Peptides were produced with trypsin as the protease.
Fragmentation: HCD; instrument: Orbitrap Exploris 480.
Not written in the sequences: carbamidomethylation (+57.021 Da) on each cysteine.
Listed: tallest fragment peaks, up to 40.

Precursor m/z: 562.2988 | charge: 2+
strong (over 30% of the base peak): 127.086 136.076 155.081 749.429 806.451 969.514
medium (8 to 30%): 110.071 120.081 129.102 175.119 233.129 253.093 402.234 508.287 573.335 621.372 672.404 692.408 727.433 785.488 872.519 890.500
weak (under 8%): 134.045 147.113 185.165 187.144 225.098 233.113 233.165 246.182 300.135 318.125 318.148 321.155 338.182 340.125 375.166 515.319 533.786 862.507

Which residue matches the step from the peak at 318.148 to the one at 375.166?
Observed difference: 57.018. Matching residue: glycine (G). Residue mass: 57.021.

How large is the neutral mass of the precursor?
1122.583 Da, i.e. (m/z − 1.00728) × 2.

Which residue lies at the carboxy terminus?
R, arginine.

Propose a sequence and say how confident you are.
GPYGGALGIYR
Confidence: firm, 99%

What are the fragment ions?
  127.086 a2+
  136.076 imm Y
  155.081 b2+
  175.119 y1+
  300.135 b3-H2O+
  318.148 b3+
  321.155 y2-NH3+
  338.182 y2+
  375.166 b4+
  508.287 y4+
  533.786 y10++
  621.372 y5+
  692.408 y6+
  749.429 y7+
  806.451 y8+
  969.514 y9+
Apparently also in the isolation window: DHSLVGELVR/2 at m/z 562.81, with b2+ 253.093, b3+ 340.125, y5+ 573.335, y6+ 672.404, y7+ 785.488, y8+ 872.519